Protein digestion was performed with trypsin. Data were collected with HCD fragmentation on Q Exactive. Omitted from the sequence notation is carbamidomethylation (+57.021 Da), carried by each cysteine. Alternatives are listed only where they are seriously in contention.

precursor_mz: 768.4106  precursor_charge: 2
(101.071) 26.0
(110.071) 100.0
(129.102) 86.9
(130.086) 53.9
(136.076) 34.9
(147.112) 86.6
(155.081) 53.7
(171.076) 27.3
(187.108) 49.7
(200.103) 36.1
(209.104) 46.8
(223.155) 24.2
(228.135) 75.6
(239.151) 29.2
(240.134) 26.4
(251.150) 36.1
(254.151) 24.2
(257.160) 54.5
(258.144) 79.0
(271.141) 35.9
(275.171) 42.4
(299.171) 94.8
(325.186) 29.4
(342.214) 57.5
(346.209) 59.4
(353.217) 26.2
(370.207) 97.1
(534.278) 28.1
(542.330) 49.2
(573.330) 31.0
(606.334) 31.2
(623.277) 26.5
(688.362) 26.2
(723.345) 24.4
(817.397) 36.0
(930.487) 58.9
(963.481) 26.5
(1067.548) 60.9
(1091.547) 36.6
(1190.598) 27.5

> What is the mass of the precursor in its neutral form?
By the relation M = (m/z − 1.00728) × 2, M is 1534.807 Da.

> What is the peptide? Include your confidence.
AGVAAVHIEDQVAQK (prob. 99%)

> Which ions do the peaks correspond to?
101.07: a2+ | 110.07: imm H | 129.10: y1-H2O+ | 130.09: y1-NH3+ | 147.11: y1+ | 200.10: int AQ | 223.16: int HI-CO | 228.14: b3+ | 251.15: int HI | 257.16: y2-H2O+ | 258.14: y2-NH3+ | 275.17: y2+ | 299.17: b4+ | 342.21: a5+ | 346.21: y3+ | 370.21: b5+ | 534.28: y9++ | 573.33: y5+ | 606.33: b7+ | 688.36: y6+ | 817.40: y7+ | 930.49: y8+ | 963.48: b10+ | 1067.55: y9+ | 1091.55: b11+ | 1190.60: b12+

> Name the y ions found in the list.
y1, y2, y3, y5, y6, y7, y8 and y9.

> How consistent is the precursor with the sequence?
The calculated value is m/z 768.4125, and the resulting error is -2.4 ppm.